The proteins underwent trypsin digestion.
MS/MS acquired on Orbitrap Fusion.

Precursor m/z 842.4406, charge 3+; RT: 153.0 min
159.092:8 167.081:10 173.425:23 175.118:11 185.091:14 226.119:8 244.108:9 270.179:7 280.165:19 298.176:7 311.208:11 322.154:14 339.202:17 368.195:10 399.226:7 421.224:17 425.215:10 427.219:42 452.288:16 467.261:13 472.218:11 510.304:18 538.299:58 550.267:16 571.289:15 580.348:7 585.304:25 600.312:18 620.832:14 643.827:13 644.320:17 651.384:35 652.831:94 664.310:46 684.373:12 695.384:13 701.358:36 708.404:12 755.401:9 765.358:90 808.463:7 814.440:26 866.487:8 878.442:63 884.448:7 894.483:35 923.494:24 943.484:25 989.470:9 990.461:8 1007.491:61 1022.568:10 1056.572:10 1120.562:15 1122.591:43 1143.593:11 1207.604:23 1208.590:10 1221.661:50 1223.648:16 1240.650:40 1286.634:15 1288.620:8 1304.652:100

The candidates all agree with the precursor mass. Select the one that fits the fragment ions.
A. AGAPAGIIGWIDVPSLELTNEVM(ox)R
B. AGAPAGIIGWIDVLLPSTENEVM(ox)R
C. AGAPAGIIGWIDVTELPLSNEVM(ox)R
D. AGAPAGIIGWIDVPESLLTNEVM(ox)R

Answer: A

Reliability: almost certain
Fragment assignments:
159.092: Imm-W
167.081: internal PS-H2O
175.118: y1+
185.091: internal PS
226.119: internal GAP
244.108: internal GW
280.165: internal PSL-H2O
298.176: internal PSL
322.154: y2+
339.202: internal PAGI
368.195: b5+
421.224: y3+
425.215: b6+
427.219: internal PSLE
452.288: internal PAGII
472.218: internal GWID
510.304: a7+
538.299: b7+
550.267: y4+
600.312: y5-CH4SO+
620.832: y11-CH4SO++
643.827: y11-H2O++
644.320: y11-NH3++
651.384: b8+
652.831: y11++
664.310: y5+
701.358: y6-CH4SO+
708.404: b9+
765.358: y6+
814.440: y7-CH4SO+
866.487: a10+
878.442: y7+
894.483: b10+
943.484: y8-CH4SO+
989.470: y8-H2O+
990.461: y8-NH3+
1007.491: y8+
1056.572: y9-CH4SO+
1120.562: y9+
1122.591: b12+
1207.604: y10+
1221.661: b13+
1240.650: y11-CH4SO+
1286.634: y11-H2O+
1304.652: y11+